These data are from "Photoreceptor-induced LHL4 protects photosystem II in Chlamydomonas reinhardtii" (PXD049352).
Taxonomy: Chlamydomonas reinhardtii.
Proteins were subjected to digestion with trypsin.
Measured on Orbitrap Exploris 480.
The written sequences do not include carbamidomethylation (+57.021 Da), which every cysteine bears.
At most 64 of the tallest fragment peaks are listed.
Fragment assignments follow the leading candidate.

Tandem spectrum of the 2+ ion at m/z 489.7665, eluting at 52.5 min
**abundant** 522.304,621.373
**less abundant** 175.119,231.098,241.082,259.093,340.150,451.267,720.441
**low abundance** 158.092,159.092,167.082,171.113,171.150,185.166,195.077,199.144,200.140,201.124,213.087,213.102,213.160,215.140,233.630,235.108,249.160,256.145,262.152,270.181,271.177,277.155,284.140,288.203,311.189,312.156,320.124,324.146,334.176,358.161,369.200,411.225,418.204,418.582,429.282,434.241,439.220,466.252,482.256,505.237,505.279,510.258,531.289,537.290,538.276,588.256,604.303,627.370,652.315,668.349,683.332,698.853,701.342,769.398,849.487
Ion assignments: {"y1-NH3": 158.092, "int VA": 171.113, "int VV-CO": 171.150, "y1": 175.119, "int VV": 199.144, "a2": 231.098, "int AY": 235.108, "b2-H2O": 241.082, "int YL-CO": 249.160, "b2": 259.093, "int VVA": 270.181, "y2-NH3": 271.177, "int YL": 277.155, "y2": 288.203, "y5++": 311.189, "int VAY": 334.176, "b3-H2O": 340.150, "b3": 358.161, "y3-NH3": 434.241, "b4-H2O": 439.220, "y3": 451.267, "y4-NH3": 505.279, "b5-H2O": 510.258, "y4": 522.304, "y5": 621.373, "y6": 720.441, "y7": 849.487}
Proposed peptides: {"EEVVAYLR": "confident"}
Modifications: none
Calculated mass: 977.5182 Da
Explained intensity: 80%
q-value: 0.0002
From protein: SnoaL-like domain-containing protein (CHLRE_02g088500v5, A0A2K3E146)
Location: 129-136
Taxon: Chlamydomonas reinhardtii
Likely co-fragmented peptide: WHYTIIDAPGHR, charge 3, m/z 489.25; its peaks: b2 324.146, y3 369.200, y4 466.252, y5 537.290, b4 588.256, y6 652.315, b5 701.342